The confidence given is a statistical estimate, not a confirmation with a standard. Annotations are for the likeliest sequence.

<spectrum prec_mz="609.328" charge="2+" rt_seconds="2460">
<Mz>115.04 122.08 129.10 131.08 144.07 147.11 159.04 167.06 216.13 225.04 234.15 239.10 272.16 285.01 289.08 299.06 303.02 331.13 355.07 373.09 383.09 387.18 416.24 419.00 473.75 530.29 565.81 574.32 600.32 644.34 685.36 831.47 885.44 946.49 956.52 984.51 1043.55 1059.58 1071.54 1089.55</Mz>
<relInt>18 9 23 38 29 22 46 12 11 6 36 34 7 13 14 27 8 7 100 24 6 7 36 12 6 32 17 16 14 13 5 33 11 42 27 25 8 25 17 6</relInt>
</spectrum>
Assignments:
  946.49 y9
  131.08 a2
  234.15 y2
  416.24 y8^2
  831.47 y8
  530.29 y10^2
  956.52 a10
  1059.58 y10
  984.51 b10
  129.10 y1-H2O
  147.11 y1
  1071.54 b11
  565.81 y11^2
  574.32 y6
  600.32 p-H2O^2
  644.34 b6
  885.44 b9
  216.13 y2-H2O
  1043.55 a11
  272.16 b3
  473.75 y9^2
Rank 1: SALDTRPGSVSK (prob. 99%)
Mods: none | Elemental formula: C50H88N16O19 | Calculated monoisotopic mass: 1216.6412 Da | Explained intensity: 54% | Cleavages seen: 8 of 11 | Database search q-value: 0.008

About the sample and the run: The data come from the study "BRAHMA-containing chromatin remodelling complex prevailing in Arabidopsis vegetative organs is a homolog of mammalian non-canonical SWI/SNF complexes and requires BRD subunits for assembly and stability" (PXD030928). This one is from Arabidopsis thaliana. The sample: strain: Col-0; extract: GFP-Trap immunoprecipitate, on-bead tryptic digest. Proteins were subjected to digestion with trypsin. Source instrument: Orbitrap Exploris 480.